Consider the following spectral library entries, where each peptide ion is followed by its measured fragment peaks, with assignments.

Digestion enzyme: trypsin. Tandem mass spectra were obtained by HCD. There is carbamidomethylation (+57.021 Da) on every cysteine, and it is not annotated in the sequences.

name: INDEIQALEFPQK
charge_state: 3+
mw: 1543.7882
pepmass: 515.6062
mz: [101.074,120.075,147.115,202.113,228.134,332.189,358.154,372.223,472.203,506.323,506.809,519.303,585.286,648.332,784.379,832.443,832.465]
intensity: [555,555,500,583,583,472,860,999,361,611,458,291,416,777,638,638,638]
ann: [null,null,null,null,"b2+",null,null,"y3+","b4+",null,null,null,"b5+","y5+","b7+",null,null]
Match confidence: 99%